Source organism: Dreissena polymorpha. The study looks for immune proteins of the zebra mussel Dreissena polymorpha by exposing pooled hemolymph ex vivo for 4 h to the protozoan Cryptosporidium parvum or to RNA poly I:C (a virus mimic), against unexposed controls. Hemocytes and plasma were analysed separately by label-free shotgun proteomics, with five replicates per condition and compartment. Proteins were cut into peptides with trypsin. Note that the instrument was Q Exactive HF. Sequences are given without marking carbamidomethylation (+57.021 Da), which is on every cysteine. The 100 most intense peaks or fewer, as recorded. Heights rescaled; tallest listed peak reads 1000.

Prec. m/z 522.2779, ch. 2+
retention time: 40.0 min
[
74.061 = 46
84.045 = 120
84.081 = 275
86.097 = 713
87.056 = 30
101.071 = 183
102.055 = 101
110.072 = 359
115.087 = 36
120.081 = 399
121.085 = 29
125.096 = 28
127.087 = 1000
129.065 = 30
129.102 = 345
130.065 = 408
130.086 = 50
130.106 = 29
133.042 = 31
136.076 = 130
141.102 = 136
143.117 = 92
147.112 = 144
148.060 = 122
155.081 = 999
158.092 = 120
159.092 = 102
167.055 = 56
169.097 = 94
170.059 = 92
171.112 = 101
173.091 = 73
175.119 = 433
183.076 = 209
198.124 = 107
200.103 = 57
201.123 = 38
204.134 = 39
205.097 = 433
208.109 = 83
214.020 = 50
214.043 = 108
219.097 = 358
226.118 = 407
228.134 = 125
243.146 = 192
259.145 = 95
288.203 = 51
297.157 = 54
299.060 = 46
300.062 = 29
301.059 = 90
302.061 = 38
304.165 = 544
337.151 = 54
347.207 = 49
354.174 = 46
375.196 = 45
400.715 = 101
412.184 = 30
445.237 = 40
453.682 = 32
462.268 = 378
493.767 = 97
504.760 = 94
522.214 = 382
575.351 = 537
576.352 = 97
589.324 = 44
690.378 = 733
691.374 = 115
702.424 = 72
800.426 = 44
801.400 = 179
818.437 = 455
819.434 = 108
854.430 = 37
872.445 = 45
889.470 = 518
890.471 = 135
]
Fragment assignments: {"175.119": "y1 +R", "288.203": "y2 +L", "462.268": "y4 +SS", "575.351": "y5 +I", "690.378": "y6 +D", "818.437": "y7 +Q", "889.470": "y8 +A", "445.237": "y8++", "493.767": "y9++ +P", "155.081": "b2 +GP", "226.118": "b3 +A", "354.174": "b4 +Q", "158.092": "y1-NH3", "800.426": "y7-H2O", "400.715": "y7-H2O++", "872.445": "y8-NH3", "208.109": "b3-H2O", "337.151": "b4-NH3", "127.087": "a2", "198.124": "a3", "141.102": "internal-PA-CO", "169.097": "internal-PA", "200.103": "internal-AQ", "201.123": "internal-IS", "297.157": "internal-PAQ", "412.184": "internal-PAQD", "84.045": "immonium Q-NH3", "86.097": "immonium L/I", "101.071": "immonium Q", "576.352": "y5 iso1", "819.434": "y7 iso1", "890.471": "y8 iso1"}
Proposed sequence: GPAQDISSLR
Confidence: very high
PTMs: none
Molecular formula: C43H74N14O16
Error: +0.5 ppm
Bonds covered: 8 of 9
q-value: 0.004
Observed mass: 1042.541 Da
Residues the ladder does not order: none